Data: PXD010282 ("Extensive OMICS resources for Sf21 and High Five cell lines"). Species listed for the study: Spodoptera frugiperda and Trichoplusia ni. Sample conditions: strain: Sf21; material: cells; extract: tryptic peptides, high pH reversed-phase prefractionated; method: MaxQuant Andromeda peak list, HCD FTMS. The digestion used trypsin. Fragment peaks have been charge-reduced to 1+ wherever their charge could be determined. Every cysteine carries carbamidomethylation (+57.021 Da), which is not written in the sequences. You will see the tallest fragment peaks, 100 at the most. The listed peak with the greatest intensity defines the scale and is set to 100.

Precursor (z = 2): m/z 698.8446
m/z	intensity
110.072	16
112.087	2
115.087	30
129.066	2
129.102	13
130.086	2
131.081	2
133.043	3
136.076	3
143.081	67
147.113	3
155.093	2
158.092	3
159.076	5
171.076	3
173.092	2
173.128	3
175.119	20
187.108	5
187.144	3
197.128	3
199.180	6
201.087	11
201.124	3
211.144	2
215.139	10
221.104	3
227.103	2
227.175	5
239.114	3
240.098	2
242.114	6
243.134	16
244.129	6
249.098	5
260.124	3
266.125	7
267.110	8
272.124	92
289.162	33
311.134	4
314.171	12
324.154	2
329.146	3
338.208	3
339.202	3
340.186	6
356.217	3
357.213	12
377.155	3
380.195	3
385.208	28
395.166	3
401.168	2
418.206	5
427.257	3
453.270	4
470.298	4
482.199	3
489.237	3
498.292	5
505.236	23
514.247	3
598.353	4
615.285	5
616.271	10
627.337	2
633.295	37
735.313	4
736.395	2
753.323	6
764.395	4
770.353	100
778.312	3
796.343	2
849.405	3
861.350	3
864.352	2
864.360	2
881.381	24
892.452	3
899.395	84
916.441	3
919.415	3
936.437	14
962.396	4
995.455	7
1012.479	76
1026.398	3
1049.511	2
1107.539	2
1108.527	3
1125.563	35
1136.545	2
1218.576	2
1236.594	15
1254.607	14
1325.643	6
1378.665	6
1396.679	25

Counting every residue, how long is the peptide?
12 amino acid residues.

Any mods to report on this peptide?
No modification to report.

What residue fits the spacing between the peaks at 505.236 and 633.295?
They sit 128.059 apart, and that matches glutamine (Q) (residue mass 128.059).

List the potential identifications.
  AAELLEHQSENR, probability 99%

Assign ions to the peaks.
- y(1), 175.119
- y(2), 289.162
- y(3), 418.206
- y(4), 505.236
- y(5), 633.295
- y(6), 770.353
- y(7), 899.395
- y(8), 1012.479
- y(9), 1125.563
- y(10), 1254.607
- y(11), 1325.643
- b(2), 143.081
- b(3), 272.124
- b(4), 385.208
- b(5), 498.292
- b(6), 627.337
- b(7), 764.395
- b(8), 892.452
- b(10), 1108.527
- y(1)-NH3, 158.092
- y(5)-H2O, 615.285
- y(5)-NH3, 616.271
- y(6)-NH3, 753.323
- y(7)-H2O, 881.381
- y(8)-NH3, 995.455
- y(10)-H2O, 1236.594
- a(2), 115.087
- a(3), 244.129
- a(4), 357.213
- a(5), 470.298
- a(7), 736.395
- precursor, 1396.679
- internal AE-CO, 173.092
- internal LL-CO, 199.180
- internal AE, 201.087
- internal EL-CO, 215.139
- internal LL, 227.175
- internal EH-CO, 239.114
- internal EL, 243.134
- internal EH-H2O, 249.098
- internal HQ, 266.125
- internal EH, 267.110
- internal AEL, 314.171
- internal ELL-H2O, 338.208
- internal ELL, 356.217
- internal EHQ-H2O, 377.155
- internal LEH, 380.195
- internal EHQ, 395.166
- internal AELL, 427.257
- internal EHQS, 482.199
- immonium H, 110.072
- immonium R-NH3, 112.087

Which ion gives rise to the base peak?
The peak at m/z 770.353 is the ion y(6), which here means the last 6 residues (HQSENR), charge 1+.

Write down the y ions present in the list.
y1, y2, y3, y4, y5, y6, y7, y8, y9, y10 and y11.

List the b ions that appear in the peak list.
b2, b3, b4, b5, b6, b7, b8 and b10.

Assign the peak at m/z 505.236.
At m/z 505.236: y(4), corresponding to the last 4 residues (SENR), charge 1+.